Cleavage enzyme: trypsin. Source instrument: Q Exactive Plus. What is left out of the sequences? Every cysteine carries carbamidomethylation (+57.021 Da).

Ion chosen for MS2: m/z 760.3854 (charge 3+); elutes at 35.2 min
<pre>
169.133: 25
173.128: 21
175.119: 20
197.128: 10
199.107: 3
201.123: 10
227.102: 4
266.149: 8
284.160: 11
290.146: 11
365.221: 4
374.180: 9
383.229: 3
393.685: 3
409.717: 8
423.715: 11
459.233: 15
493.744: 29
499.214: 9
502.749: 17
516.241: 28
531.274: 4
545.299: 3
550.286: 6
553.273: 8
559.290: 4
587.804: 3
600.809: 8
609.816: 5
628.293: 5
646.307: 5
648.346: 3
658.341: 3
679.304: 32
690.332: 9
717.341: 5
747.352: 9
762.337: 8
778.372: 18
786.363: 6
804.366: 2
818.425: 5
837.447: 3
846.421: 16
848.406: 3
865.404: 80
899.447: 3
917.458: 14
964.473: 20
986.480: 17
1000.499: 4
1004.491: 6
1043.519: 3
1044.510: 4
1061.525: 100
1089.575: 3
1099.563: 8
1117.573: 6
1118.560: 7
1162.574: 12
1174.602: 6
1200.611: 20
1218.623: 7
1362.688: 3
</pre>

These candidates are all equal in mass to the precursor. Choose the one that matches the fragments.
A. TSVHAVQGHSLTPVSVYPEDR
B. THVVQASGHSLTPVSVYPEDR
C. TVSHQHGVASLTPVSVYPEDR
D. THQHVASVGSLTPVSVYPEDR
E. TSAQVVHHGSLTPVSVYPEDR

Final answer: C, TVSHQHGVASLTPVSVYPEDR.

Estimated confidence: high, 99%
Peak identities:
175.119,y1+
290.146,y2+
516.241,y4+
679.304,y5+
778.372,y6+
865.404,y7+
964.473,y8+
1061.525,y9+
1162.574,y10+
1362.688,y12+
201.123,b2+
553.273,b5+
690.332,b6+
747.352,b7+
374.180,b7++
846.421,b8+
423.715,b8++
917.458,b9+
459.233,b9++
1004.491,b10+
502.749,b10++
1117.573,b11+
559.290,b11++
1218.623,b12+
609.816,b12++
658.341,b13++
499.214,y4-NH3+
1043.519,y9-H2O+
899.447,b9-H2O+
986.480,b10-H2O+
493.744,b10-H2O++
1099.563,b11-H2O+
550.286,b11-H2O++
1200.611,b12-H2O+
600.809,b12-H2O++
173.128,a2+
818.425,a8+
1089.575,a11+
169.133,int PV-CO
197.128,int PV
199.107,int TP
227.102,int PE
266.149,int PVS-H2O
284.160,int PVS
383.229,int PVSV